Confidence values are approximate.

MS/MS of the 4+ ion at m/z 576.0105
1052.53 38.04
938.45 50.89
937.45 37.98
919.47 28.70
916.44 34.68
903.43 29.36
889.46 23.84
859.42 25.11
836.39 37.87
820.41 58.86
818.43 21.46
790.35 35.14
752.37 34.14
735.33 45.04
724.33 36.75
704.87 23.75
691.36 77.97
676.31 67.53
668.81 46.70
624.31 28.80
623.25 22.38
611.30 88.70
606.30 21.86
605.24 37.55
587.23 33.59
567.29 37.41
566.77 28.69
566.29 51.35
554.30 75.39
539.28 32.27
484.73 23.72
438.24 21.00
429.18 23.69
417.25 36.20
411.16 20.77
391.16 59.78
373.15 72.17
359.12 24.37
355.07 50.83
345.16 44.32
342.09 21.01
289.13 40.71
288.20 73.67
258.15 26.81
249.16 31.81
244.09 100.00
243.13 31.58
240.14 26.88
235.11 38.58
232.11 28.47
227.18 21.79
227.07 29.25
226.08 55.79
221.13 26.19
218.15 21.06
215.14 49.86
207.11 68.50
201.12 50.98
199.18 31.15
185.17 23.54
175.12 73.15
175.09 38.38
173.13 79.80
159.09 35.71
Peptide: ENFMTVDQDGSGTVEHHELR (high, 99%)
Chemical formula: C95H145N29O36S
Theoretical neutral mass: 2300.0128 Da
Precursor mass error: +0.1 ppm
Intensity explained: 43%
Cleavages seen: 14 of 19
From protein: Grancalcin (GCA, P28676)
Measured neutral mass: 2300.013 Da
Order not shown by the fragments: E1-N2, M4-T5, D7-Q8, G10-S11, G12-T13
Fragment matches:
- y1, 175.12
- b2-18, 226.08
- b2-17, 227.07
- GTV-18 internal, 240.14
- b2, 244.09
- GTV internal, 258.15
- y2, 288.20
- DQD internal, 359.12
- b3-18, 373.15
- b3, 391.16
- y3, 417.25
- y9(2+), 539.28
- y4, 554.30
- b5-18, 605.24
- y11(2+), 611.30
- b5, 623.25
- y12(2+), 668.81
- y5, 691.36
- y13-17(2+), 724.33
- y14(2+), 790.35
- y6, 820.41
- y7, 919.47

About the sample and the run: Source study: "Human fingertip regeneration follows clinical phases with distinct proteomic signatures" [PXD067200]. Sample source (organism): Homo sapiens. Recorded for this sample: material: wound fluid; clinical group: fingertip amputation wound; treatment: silicone finger cap. Digested with trypsin. Instrument used: Q Exactive HF.